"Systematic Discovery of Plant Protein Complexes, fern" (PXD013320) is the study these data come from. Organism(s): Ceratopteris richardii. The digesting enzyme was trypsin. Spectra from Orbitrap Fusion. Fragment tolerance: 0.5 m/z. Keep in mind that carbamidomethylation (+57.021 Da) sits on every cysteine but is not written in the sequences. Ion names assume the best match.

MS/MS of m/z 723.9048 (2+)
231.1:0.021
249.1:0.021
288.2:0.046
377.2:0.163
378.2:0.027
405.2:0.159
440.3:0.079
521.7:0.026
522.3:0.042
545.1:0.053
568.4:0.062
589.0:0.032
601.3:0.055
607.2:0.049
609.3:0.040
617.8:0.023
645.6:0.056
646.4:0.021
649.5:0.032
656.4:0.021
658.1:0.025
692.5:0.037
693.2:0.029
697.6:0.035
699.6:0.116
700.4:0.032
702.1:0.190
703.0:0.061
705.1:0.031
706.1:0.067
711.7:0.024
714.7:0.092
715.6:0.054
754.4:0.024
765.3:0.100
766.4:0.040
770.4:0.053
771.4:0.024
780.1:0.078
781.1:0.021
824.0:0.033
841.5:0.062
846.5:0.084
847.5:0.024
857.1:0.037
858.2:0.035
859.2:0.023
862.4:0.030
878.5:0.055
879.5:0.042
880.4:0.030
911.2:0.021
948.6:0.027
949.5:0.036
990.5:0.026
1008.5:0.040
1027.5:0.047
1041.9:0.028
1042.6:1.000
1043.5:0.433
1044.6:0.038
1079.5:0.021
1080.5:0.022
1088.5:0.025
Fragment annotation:
846.5  y8
1042.6  y10
249.1  b2
405.2  b4
601.3  b6
231.1  b2-H2O
288.2  b3-H2O
377.2  a4
714.7  parent-H2O(2+)
847.5  y8 iso1
1043.5  y10 iso1
Leading candidate: FTGVPVPTGILMSK (0.60)
Precursor neutral mass: 1445.795 Da